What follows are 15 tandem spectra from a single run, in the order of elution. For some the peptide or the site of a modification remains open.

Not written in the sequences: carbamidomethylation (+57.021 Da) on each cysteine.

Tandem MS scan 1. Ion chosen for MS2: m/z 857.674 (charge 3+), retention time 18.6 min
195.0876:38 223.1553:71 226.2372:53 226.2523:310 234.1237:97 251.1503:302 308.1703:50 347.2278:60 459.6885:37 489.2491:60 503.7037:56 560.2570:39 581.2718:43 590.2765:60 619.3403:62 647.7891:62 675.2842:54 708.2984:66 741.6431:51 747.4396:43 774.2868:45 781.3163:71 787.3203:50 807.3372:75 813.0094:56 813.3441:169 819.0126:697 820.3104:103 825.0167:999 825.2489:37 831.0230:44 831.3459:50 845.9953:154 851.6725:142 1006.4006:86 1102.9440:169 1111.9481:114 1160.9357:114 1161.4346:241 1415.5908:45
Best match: IHGHDDSS(ph)SSSSDSDDDKNSASLK (prob. 20%) or IHGHDDS(ph)SSSSSDSDDDKNSASLK (prob. 20%) or IHGHDDSSS(ph)SSSDSDDDKNSASLK (prob. 15%) or IHGHDDSSSSSS(ph)DSDDDKNSASLK (prob. 10%)
Positional isomers that this scan does not fully resolve.
Ion assignments (first sequence): internal HG (195.0876), a2 (223.1553), b2 (251.1503), b3 (308.1703), y3 (347.2278), b9-H3PO4++ (459.6885), y9++ (489.2491), b5 (560.2570), y11-H2O++ (581.2718), y11++ (590.2765), y6 (619.3403), y12++ (647.7891), b6 (675.2842), y7 (747.4396), y16-NH3++ (813.3441), precursor-H3PO4+++ (825.0167), b8-H3PO4 (831.3459), precursor-H2O+++ (851.6725), y22-H3PO4++ (1111.9481), y22++ (1160.9357), y22++ isotope (1161.4346)

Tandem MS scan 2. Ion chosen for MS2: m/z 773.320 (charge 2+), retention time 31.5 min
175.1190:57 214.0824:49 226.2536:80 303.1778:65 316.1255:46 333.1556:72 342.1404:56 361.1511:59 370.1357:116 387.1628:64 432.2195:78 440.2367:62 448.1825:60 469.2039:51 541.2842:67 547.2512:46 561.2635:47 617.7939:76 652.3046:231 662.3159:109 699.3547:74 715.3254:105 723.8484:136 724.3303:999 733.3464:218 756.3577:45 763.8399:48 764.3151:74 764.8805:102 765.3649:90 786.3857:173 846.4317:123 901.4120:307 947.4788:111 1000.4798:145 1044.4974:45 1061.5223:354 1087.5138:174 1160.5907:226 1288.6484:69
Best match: SGS(ph)FSVDSSATHQR (prob. 95%) or S(ph)GSFSVDSSATHQR (prob. 5%)
Positional isomers that this scan does not fully resolve.
Calculated mass: 1544.6257 Da
Explained intensity: 53%
Bond coverage: 10 of 13
Ion assignments (first sequence): y1 (175.1190), b3-H3PO4 (214.0824), y2 (303.1778), b4-H3PO4 (361.1511), y3 (440.2367), b5-H3PO4 (448.1825), y4 (541.2842), b6-H3PO4 (547.2512), y11++ (617.7939), y12-H3PO4++ (652.3046), y6 (699.3547), precursor-H3PO4++ (724.3303), precursor-H2O++ (764.3151), y7 (786.3857), y8 (901.4120), y9 (1000.4798), y10 (1087.5138)
Probably co-isolated: SGNGAVNTLATEGNNK (2+, m/z 773.88): b4 (316.1255), b5 (387.1628), y4 (432.2195), y5 (561.2635), y7 (733.3464), y8 (846.4317), y9 (947.4788), y10 (1061.5223), y11 (1160.5907), y13 (1288.6484)

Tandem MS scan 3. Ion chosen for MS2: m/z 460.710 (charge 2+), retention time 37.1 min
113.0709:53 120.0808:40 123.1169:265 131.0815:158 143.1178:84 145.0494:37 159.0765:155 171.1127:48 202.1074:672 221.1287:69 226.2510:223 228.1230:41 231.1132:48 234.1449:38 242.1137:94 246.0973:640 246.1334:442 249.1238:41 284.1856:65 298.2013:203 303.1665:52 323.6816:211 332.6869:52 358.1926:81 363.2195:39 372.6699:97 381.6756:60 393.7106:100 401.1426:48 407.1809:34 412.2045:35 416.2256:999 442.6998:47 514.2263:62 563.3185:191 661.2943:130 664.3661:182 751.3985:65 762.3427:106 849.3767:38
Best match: ASTFLS(ph)SK (prob. 80%) or ASTFLSS(ph)K (prob. 15%)
Positional isomers that this scan does not fully resolve.
Ion assignments (first sequence): Imm-F (120.0808), a2 (131.0815), b2 (159.0765), y2 (234.1449), b3-H2O (242.1137), y3-H3PO4 (303.1665), y6-H3PO4++ (332.6869), y6-H2O++ (372.6699), y6++ (381.6756), y3 (401.1426), y4 (514.2263), y5-H3PO4 (563.3185), y5 (661.2943), y6-H3PO4 (664.3661), y7-H3PO4 (751.3985), y6 (762.3427), y7 (849.3767)

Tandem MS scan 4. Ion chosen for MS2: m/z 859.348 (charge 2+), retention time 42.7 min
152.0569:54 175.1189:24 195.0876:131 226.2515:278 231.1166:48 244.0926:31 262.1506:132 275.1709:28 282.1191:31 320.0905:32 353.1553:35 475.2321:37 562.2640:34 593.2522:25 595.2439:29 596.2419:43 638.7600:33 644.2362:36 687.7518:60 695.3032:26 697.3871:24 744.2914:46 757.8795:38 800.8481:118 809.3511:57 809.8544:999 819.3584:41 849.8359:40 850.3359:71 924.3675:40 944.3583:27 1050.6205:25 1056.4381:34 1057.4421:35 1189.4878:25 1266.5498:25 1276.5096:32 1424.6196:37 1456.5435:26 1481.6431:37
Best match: VMISHQDS(ph)FSEDSR (prob. 95%)
Calculated mass: 1716.6815 Da
Explained intensity: 24%
Bond coverage: 6 of 13
Ion assignments: y1 (175.1189), b2 (231.1166), y2 (262.1506), internal SHQ (353.1553), y5 (593.2522), y10-H3PO4++ (595.2439), y11-H3PO4++ (638.7600), y10++ (644.2362), y11++ (687.7518), y12-H3PO4++ (695.3032), y12++ (744.2914), precursor-H2O++ (850.3359), y8-H3PO4 (924.3675), y10-H3PO4 (1189.4878), y11-H3PO4 (1276.5096), b12 (1456.5435)

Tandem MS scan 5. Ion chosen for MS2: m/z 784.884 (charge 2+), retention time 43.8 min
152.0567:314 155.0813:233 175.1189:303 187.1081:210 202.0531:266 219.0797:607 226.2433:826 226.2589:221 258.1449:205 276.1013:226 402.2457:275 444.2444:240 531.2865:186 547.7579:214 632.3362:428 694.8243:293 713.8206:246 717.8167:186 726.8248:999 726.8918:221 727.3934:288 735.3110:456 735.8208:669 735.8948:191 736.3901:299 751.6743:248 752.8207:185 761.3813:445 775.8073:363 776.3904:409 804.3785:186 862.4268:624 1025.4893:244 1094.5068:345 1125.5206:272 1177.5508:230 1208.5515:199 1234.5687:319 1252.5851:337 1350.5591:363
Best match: SVASVADLKS(ph)SPAEK (prob. 45%) or SVAS(ph)VADLKSSPAEK (prob. 25%) or S(ph)VASVADLKSSPAEK (prob. 10%) or SVASVADLKSS(ph)PAEK (prob. 10%)
Positional isomers that this scan does not fully resolve.
Ion assignments (first sequence): b2 (187.1081), b3 (258.1449), b5 (444.2444), precursor-H3PO4++ (735.8948), precursor-H3PO4++ isotope (736.3901), b11 (1125.5206)

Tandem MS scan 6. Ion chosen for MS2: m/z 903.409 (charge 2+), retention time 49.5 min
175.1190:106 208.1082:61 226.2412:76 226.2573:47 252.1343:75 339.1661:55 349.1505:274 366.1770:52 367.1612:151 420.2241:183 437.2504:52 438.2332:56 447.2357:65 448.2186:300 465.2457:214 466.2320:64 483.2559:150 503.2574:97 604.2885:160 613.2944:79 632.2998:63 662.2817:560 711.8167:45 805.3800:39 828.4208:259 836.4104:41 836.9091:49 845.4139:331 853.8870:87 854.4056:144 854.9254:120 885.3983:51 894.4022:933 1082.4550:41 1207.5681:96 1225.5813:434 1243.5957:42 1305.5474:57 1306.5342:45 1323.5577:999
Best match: QPASVPGSSS(ph)PVENVDR (prob. 70%) or QPASVPGSS(ph)SPVENVDR (prob. 20%)
Positional isomers that this scan does not fully resolve.
Ion assignments (first sequence): y1 (175.1190), b2-H2O (208.1082), b4-H2O (366.1770), b4-NH3 (367.1612), b5-H2O (465.2457), b5-NH3 (466.2320), b5 (483.2559), y4 (503.2574), y12-H3PO4++ (613.2944), y5 (632.2998), y12++ (662.2817), y13++ (711.8167), y7 (828.4208), precursor-H2O++ (894.4022), y9 (1082.4550), y12-H3PO4 (1225.5813), y12-H2O (1305.5474), y12-NH3 (1306.5342), y12 (1323.5577)

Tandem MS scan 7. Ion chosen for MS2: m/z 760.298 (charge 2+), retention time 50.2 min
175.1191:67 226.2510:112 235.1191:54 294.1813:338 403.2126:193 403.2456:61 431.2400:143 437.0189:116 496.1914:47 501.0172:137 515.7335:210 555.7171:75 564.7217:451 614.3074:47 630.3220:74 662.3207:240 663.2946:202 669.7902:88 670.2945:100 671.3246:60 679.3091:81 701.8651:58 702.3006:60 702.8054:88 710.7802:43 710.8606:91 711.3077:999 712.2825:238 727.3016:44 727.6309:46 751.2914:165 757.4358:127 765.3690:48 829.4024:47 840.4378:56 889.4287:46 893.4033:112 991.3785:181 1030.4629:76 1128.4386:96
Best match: T(ph)PLHPYM(ox)T(ph)PMR (prob. 99%)
Calculated mass: 1518.5802 Da
Explained intensity: 62%
Bond coverage: 5 of 10
Ion assignments: y1 (175.1191), internal HP (235.1191), b3-H3PO4 (294.1813), y3 (403.2126), b4-H3PO4 (431.2400), y7++ (496.1914), y8-H3PO4++ (515.7335), y8-H2O++ (555.7171), y8++ (564.7217), y10++ (669.7902), y10++ isotope (670.2945), precursor-H3PO4++ (711.3077), precursor-H2O++ (751.2914), y7-H3PO4 (893.4033), y7 (991.3785), y8-H3PO4 (1030.4629), y8 (1128.4386)

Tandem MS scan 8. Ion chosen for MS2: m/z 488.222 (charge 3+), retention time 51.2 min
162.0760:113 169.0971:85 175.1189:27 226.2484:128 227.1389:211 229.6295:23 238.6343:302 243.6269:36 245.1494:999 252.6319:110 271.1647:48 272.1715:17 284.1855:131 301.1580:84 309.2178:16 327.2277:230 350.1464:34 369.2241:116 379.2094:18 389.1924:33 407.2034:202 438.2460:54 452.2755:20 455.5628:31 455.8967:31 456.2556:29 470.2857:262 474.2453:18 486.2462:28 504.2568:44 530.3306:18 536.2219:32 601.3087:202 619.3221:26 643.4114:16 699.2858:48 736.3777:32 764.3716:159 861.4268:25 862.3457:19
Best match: RYSPPYYS(ph)PPR (prob. 98%)
Calculated mass: 1461.6442 Da
Explained intensity: 34%
Bond coverage: 8 of 10
Ion assignments: y1 (175.1189), b4-H2O++ (243.6269), b4++ (252.6319), y2 (272.1715), b5++ (301.1580), y5++ (350.1464), y3 (369.2241), a3 (379.2094), b3-H2O (389.1924), b3 (407.2034), y4-H3PO4 (438.2460), precursor-H3PO4+++ (455.5628), precursor-H3PO4+++ isotope (455.8967), b4-H2O (486.2462), b4 (504.2568), y4 (536.2219), b5 (601.3087), y5 (699.2858), a6 (736.3777), b6 (764.3716), y7-H3PO4 (861.4268), y6 (862.3457)

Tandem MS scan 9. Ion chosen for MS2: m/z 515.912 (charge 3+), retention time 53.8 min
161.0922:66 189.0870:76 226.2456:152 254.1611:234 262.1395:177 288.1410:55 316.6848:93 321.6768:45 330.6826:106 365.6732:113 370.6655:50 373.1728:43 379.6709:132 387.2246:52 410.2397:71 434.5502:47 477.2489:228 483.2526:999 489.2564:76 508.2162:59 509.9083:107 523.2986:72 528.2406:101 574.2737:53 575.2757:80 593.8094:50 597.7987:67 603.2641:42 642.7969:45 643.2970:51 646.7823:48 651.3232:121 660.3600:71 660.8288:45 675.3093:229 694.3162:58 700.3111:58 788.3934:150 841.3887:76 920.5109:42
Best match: RPS(ph)LSHLFHEDK (prob. 85%) or RPSLS(ph)HLFHEDK (prob. 10%)
Positional isomers that this scan does not fully resolve.
Calculated mass: 1544.7137 Da
Explained intensity: 69%
Bond coverage: 6 of 11
Ion assignments (first sequence): b2 (254.1611), y2 (262.1395), b6-H3PO4++ (330.6826), b6-H2O++ (370.6655), y3-H2O (373.1728), b6++ (379.6709), b7-H3PO4++ (387.2246), precursor-H3PO4+++ (483.2526), precursor-H2O+++ (509.9083), b5-H3PO4 (523.2986), y4 (528.2406), b10-H3PO4++ (593.8094), y10-H3PO4++ (597.7987), b5-H2O (603.2641), b10++ (642.7969), b10++ isotope (643.2970), y10++ (646.7823), b11-H3PO4++ (651.3232), b6-H3PO4 (660.3600), y5 (675.3093), b11++ (700.3111), y6 (788.3934), b8-H3PO4 (920.5109)

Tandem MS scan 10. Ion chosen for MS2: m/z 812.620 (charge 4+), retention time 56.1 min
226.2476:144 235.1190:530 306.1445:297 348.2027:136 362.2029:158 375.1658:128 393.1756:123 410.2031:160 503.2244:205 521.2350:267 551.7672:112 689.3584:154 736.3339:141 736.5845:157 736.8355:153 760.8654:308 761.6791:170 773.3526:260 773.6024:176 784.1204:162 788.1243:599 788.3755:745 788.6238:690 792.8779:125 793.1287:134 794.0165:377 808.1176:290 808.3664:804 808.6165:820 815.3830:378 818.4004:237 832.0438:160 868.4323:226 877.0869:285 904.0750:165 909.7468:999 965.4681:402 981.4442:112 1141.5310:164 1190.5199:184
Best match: TGFSQPHLPNSERS(ph)PSQNTHFEANAASQK (prob. 75%) or TGFSQPHLPNS(ph)ERSPSQNTHFEANAASQK (prob. 15%)
Positional isomers that this scan does not fully resolve.
Ion assignments (first sequence): internal PH (235.1190), b3 (306.1445), internal PHL (348.2027), y3 (362.2029), b4-H2O (375.1658), b4 (393.1756), b5-H2O (503.2244), b5 (521.2350), y10++ (551.7672), y7 (689.3584), y26++++ (736.3339), y26++++ isotope (736.5845), y26++++ 2nd isotope (736.8355), b14-H3PO4++ (760.8654), precursor-H3PO4++++ (788.1243), precursor-H3PO4++++ isotope (788.3755), precursor-H3PO4++++ 2nd isotope (788.6238), y21+++ (794.0165), precursor-H2O++++ (808.1176), precursor-NH3++++ (808.3664), precursor-NH3++++ isotope (808.6165), y15++ (815.3830), y8 (818.4004), b8 (868.4323), y24+++ (909.7468), y26+++ (981.4442), y21-H3PO4++ (1141.5310), y21++ (1190.5199)

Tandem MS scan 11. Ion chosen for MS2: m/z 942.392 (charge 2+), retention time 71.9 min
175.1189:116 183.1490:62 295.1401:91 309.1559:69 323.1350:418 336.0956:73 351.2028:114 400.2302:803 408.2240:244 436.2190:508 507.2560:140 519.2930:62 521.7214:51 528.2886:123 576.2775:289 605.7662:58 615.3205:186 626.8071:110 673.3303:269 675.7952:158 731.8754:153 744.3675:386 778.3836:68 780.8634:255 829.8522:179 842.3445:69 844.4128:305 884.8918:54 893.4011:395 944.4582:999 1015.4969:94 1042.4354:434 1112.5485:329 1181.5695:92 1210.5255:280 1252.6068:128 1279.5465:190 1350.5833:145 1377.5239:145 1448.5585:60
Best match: (pyro)-QNPLAS(ph)PAPS(ph)YSQPQR (prob. 99%)
Calculated mass: 1882.7652 Da
Explained intensity: 87%
Bond coverage: 11 of 15
Ion assignments: y1 (175.1189), a3 (295.1401), b3 (323.1350), internal AS(ph)P (336.0956), y3 (400.2302), a4 (408.2240), b4 (436.2190), b5 (507.2560), y8++ (521.7214), y4 (528.2886), b6-H3PO4 (576.2775), y10++ (605.7662), y5 (615.3205), b7-H3PO4 (673.3303), y12-H3PO4++ (675.7952), b8-H3PO4 (744.3675), y6 (778.3836), y14-H3PO4++ (780.8634), y14++ (829.8522), b8 (842.3445), precursor-H3PO4++ (893.4011), y8-H3PO4 (944.4582), y9-H3PO4 (1015.4969), y8 (1042.4354), y10-H3PO4 (1112.5485), y10 (1210.5255), y11-H3PO4 (1279.5465), y12-H3PO4 (1350.5833), y11 (1377.5239), y12 (1448.5585)

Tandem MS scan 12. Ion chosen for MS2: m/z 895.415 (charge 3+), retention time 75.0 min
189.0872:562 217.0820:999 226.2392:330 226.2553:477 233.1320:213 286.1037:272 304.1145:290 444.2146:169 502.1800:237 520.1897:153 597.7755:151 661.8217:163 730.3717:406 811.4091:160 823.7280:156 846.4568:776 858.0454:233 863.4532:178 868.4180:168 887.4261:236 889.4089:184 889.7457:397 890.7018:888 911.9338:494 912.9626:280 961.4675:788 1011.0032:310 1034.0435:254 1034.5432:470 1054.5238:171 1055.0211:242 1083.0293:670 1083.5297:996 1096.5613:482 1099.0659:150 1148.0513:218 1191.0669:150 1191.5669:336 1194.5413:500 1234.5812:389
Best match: SESSEGSVVSDAQVKPTVS(ph)PESLER (prob. 85%)
Calculated mass: 2683.2226 Da
Explained intensity: 70%
Bond coverage: 11 of 24
Ion assignments: a2 (189.0872), b2 (217.0820), b3-H2O (286.1037), b3 (304.1145), b5-H2O (502.1800), b5 (520.1897), y10++ (597.7755), y11++ (661.8217), y6 (730.3717), y15++ (868.4180), precursor-H2O+++ (889.4089), precursor-NH3+++ (889.7457), y16++ (911.9338), y17++ (961.4675), y18++ (1011.0032), y20-H3PO4++ (1034.0435), y20-H3PO4++ isotope (1034.5432), y19++ (1054.5238), y19++ isotope (1055.0211), y20++ (1083.0293), y20++ isotope (1083.5297), y10-H3PO4 (1096.5613), y22++ (1191.0669), y22++ isotope (1191.5669), y10 (1194.5413), y23++ (1234.5812)

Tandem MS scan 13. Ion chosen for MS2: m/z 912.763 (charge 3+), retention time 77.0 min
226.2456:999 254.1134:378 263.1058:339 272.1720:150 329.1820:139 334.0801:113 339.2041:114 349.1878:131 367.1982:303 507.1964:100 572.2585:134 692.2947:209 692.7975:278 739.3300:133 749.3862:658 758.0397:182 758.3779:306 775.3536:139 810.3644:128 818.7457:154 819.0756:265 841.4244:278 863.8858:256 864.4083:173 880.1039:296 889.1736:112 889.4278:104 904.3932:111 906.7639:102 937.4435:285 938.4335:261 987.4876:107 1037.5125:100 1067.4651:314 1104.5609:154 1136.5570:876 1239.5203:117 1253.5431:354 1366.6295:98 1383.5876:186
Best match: S(ph)PSLPTTVSSSDPHLTHAPVPM(ox)EPR (prob. 85%) or SPS(ph)LPTTVSSSDPHLTHAPVPM(ox)EPR (prob. 5%)
Positional isomers that this scan does not fully resolve.
Calculated mass: 2735.2626 Da
Explained intensity: 40%
Bond coverage: 6 of 24
Ion assignments (first sequence): b3-H3PO4 (254.1134), y2 (272.1720), b3-H2O (334.0801), b4-H3PO4 (367.1982), y13++ (749.3862), y7 (841.4244), precursor-H3PO4+++ (880.1039), precursor-H2O+++ (906.7639), y17++ (937.4435), y19++ (1037.5125), y21-CH4SO++ (1104.5609), y21++ (1136.5570), b12 (1239.5203)

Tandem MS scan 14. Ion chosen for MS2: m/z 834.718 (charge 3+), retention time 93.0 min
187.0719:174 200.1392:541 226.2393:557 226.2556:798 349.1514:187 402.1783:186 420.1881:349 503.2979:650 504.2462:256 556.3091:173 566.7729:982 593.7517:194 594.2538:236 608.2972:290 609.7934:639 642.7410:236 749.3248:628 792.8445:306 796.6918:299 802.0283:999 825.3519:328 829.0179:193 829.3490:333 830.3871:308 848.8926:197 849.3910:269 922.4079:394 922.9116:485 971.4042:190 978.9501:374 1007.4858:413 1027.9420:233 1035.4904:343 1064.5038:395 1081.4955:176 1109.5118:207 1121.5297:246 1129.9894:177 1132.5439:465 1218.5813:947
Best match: NITNLQSFSPST(ph)PPLTTSSNCR (prob. 70%) or NITNLQSFSPS(ph)TPPLTTSSNCR (prob. 10%)
Positional isomers that this scan does not fully resolve.
Ion assignments (first sequence): a2 (200.1392), b5 (556.3091), y10++ (566.7729), y11-H3PO4++ (608.2972), y13++ (749.3248), y14++ (792.8445), y7 (825.3519), y9 (1035.4904), y10 (1132.5439)

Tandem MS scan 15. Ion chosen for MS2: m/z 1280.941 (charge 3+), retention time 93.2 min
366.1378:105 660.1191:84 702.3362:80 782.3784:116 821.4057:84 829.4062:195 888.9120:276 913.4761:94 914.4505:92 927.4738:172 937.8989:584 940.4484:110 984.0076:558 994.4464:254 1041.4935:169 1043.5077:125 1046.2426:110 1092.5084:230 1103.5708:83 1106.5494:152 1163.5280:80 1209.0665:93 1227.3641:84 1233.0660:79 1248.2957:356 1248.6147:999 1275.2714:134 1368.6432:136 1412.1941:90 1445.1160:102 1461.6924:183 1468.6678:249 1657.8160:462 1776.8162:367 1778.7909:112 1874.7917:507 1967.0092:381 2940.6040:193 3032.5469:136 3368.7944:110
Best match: SKDNLYEQKPEEPVPVIPAAS(ph)PTNDTSAAGSSFASR (prob. 90%)
Calculated mass: 3839.7891 Da
Explained intensity: 62%
Bond coverage: 10 of 35
Ion assignments: y8 (782.3784), b14++ (829.4062), y19-H3PO4++ (888.9120), b16++ (927.4738), y19++ (937.8989), y10 (940.4484), b17++ (984.0076), y20++ (994.4464), y11 (1041.4935), y22-H3PO4++ (1043.5077), y22++ (1092.5084), b20++ (1103.5708), b9 (1106.5494), precursor-NH3+++ (1275.2714), b12 (1461.6924), y15 (1468.6678), b14 (1657.8160), y19-H3PO4 (1776.8162), y19 (1874.7917), b17 (1967.0092)

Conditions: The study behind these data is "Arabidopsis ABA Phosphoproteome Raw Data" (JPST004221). The sample was taken from Arabidopsis thaliana. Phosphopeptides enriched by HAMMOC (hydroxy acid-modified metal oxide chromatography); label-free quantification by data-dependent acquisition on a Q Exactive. Sample conditions: strain: Col-0; genotype: wild type; material: root; treatment: abscisic acid (ABA); dose: 50 µM; time: 0 min; extract: phosphopeptide enrichment (HAMMOC). Enzyme: trypsin. Spectra from Q Exactive, fragmentation method HCD.